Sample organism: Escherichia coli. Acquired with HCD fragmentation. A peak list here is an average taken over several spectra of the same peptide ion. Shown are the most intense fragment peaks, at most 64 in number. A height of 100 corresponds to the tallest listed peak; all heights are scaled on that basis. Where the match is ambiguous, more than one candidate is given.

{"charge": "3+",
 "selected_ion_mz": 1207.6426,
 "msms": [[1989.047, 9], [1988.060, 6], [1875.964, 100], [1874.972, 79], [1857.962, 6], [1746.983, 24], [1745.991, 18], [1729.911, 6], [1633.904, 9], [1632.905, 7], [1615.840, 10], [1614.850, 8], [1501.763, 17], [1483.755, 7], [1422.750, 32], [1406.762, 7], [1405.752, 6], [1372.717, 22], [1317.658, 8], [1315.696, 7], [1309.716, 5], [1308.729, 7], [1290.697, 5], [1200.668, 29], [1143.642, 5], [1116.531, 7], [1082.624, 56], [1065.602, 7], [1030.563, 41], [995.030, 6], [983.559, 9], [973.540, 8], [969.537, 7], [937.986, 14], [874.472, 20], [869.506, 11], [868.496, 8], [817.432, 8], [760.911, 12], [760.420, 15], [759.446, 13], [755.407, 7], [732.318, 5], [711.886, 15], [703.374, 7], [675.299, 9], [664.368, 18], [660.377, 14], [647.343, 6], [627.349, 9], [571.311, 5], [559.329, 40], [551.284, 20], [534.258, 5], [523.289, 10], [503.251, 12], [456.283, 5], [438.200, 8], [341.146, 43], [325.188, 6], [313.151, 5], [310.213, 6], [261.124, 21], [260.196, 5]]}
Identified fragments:
ion	m/z
y2	260.196
y5	559.329
y6	660.377
y7	759.446
y8	874.472
y9	973.540
y10	1030.563
y11	1143.642
y12	1200.668
y13	1315.696
y14	1372.717
y15	1501.763
y16	1614.850
y18	1874.972
y18^2+	937.986
y19	1988.060
b4	456.283
b5	571.311
b8	869.506
b9	983.559
b10	1082.624
b12	1308.729
b14^2+	760.911
b15	1633.904
b16	1746.983
b31^2+	1615.840
y15-18	1483.755
y18-17	1857.962
b3-18	310.213
b10-17	1065.602
b12-18	1290.697
b13-18	1405.752
b13-18^2+	703.374
b18-18^2+	995.030
b27-18^2+	1422.750
PY internal	261.124
PYIE internal	503.251
PYIEGD internal	675.299
b12 isotope	1309.716
b13-18 isotope	1406.762
y18 isotope	1875.964
y19 isotope	1989.047
Assignment: ITLQN[+0.9840]GKLNVPEN[+0.9840]PIIPYIEGDGIGVDVTPAMLK (95%)
Chemical formula: C163H266N38O52S
Calculated mass: 3619.9059 Da
Explained intensity: 75%
From protein: Isocitrate dehydrogenase [NADP] (icd, P08200)
Position in protein: 14-47
Protein's organism: Escherichia coli
Stretches of unproven order: I1-Q4, G6-L8, P11-E12, N13-P14, P17-Y18, P30-A31, L33-K34